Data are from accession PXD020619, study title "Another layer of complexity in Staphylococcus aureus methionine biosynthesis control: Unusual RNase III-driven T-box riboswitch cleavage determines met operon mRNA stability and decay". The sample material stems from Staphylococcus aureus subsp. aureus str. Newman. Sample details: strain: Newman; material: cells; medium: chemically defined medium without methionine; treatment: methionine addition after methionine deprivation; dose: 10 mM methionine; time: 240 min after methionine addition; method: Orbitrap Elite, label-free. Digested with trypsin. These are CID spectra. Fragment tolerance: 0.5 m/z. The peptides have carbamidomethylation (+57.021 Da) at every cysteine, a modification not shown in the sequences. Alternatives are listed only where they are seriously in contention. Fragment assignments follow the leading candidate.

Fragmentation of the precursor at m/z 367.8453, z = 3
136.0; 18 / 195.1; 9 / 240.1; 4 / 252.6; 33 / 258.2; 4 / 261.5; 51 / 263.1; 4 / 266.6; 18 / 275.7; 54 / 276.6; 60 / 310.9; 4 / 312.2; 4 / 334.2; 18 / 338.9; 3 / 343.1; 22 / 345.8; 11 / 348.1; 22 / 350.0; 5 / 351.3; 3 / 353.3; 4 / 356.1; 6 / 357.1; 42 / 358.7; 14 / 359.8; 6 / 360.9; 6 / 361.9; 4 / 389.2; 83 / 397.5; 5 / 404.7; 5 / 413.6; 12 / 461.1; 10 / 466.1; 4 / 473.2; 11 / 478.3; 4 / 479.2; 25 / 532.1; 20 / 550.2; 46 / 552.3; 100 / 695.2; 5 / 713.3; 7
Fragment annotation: 389.2 is y3+ +IEK | 195.1 is y3++ | 552.3 is y4+ +Y | 276.6 is y4++ | 312.2 is y5++ +A | 479.2 is b4+ | 240.1 is b4++ | 550.2 is b5+ +A | 275.7 is b5++ | 713.3 is b6+ +Y | 357.1 is b6++ | 413.6 is b7++ +I | 461.1 is b4-H2O+ | 532.1 is b5-H2O+ | 266.6 is b5-H2O++ | 695.2 is b6-H2O+ | 348.1 is b6-H2O++ | 404.7 is b7-H2O++ | 136.0 is imm Y
Leading candidate: EHDPAYIEK
Assignment confidence: 99%
Competing matches: nothing close
PTMs: none
Elemental formula: C49H72N12O17
Calculated monoisotopic mass: 1100.5138 Da
Bonds covered: 4 of 8
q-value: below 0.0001
Protein: Uncharacterized protein (NWMN_0651, A0A0H3K7G8)
Location: 82-90
Organism: Staphylococcus aureus
Precursor neutral mass: 1100.514 Da
Residues the ladder does not order: E1-P4, E8-K9